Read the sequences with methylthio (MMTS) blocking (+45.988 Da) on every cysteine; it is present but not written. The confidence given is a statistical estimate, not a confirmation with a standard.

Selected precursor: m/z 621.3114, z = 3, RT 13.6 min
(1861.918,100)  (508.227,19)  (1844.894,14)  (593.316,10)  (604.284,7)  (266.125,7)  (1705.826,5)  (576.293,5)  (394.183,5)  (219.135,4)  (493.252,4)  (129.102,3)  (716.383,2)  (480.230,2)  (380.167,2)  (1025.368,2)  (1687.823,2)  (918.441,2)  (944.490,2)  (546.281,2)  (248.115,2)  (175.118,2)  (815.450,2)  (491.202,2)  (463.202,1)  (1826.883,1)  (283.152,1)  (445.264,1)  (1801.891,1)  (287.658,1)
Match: RFNQIGVENTEENRR (strong)
Calculated monoisotopic mass: 1860.9191 Da
Precursor mass error: -3.6 ppm
Share of listed intensity explained: 59%
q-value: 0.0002
Neutral mass: 1860.912 Da
Order not fixed by the main ion series: F2-Q4, I5-G6, N9-E11, N13-R14
Peak identities: 175.118 [y(1)+], 445.264 [y(3)+], 287.658 [y(4)++], 918.441 [y(7)+], 1705.826 [y(14)+], 546.281 [b(4)+], 716.383 [b(6)+], 815.450 [b(7)+], 944.490 [b(8)+], 1687.823 [b(14)+], 394.183 [y(6)-NH3++], 1861.918 [p+]

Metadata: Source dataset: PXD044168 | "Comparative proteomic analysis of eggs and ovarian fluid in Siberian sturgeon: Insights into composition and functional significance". Derived from Acipenser baerii. Digest: trypsin. The peptides were measured on Orbitrap Exploris 480.